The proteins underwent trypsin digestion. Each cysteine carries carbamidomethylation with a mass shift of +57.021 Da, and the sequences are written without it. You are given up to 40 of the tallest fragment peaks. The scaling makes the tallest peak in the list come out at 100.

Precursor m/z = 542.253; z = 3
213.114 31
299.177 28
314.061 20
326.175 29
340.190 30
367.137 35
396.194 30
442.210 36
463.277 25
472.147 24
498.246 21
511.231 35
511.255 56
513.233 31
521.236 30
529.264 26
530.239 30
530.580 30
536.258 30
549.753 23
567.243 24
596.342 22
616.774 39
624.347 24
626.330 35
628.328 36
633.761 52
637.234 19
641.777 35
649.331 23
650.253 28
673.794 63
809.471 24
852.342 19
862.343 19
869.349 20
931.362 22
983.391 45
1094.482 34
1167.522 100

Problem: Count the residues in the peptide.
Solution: 13 residues.

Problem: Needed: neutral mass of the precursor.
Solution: Take the m/z, subtract 1.00728, multiply what remains by 3, and you get 1623.737 Da.

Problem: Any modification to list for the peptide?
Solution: Yes, this peptide carries phosphorylation on Y8.

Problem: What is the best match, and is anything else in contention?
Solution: QTLDALNY[Phospho]LHDNK
Confidence: 0.99

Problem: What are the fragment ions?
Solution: {"326.175": "b(3)-NH3", "367.137": "internal HDN", "511.255": "b(5)-H2O", "513.233": "y(4)", "529.264": "b(5)", "616.774": "b(10)-NH3^2", "624.347": "b(6)-H2O", "626.330": "y(5)", "641.777": "y(10)^2", "673.794": "b(11)-H2O^2", "852.342": "y(6)-NH3", "869.349": "y(6)", "983.391": "y(7)", "1094.482": "b(9)-H2O", "1167.522": "y(9)"}

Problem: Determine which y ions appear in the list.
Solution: y4, y5, y6, y7, y9 and y10.